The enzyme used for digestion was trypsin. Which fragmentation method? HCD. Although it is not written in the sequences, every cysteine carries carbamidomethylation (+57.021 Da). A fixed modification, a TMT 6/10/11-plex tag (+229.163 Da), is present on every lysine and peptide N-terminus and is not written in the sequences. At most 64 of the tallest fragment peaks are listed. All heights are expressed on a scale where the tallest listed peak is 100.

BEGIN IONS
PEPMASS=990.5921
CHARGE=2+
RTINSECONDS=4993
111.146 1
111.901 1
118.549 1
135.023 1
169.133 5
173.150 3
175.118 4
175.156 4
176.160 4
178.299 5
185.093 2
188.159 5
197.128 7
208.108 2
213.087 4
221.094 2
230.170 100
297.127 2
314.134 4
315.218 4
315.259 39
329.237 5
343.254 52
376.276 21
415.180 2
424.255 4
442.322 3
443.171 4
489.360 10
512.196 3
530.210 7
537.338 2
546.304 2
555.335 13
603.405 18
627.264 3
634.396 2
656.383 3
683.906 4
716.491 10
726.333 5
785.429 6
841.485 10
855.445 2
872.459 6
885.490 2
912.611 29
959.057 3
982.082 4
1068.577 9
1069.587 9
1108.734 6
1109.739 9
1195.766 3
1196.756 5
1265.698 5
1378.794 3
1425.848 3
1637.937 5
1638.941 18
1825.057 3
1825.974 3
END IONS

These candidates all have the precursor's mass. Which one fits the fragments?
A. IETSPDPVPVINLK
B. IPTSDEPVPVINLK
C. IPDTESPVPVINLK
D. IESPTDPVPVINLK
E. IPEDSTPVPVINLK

Answer: C
Count the b and y ions that match: 10 for A, 10 for B, 15 for C, 11 for D and 10 for E.

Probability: 99%
Peaks accounted for: intact tag (230.170); b1 (343.254); a1 (315.259); y6 (912.611); y1 (376.276); y3 (603.405); b3 (555.335); y4 (716.491); y2 (489.360); b8 M+1 (1069.587); b8 (1068.577); int PDTES (530.210); int PV (197.128); b5 (785.429); y8 (1108.734); b6 (872.459); y13 (1637.937); int PV-CO (169.133); precursor-NH3(2+) (982.082); int PVIN (424.255); int PD (213.087); int PDT (314.134); b4 (656.383); y9 (1195.766); int PDTESP (627.264); y11 (1425.848); int PVINL (537.338); int SP (185.093)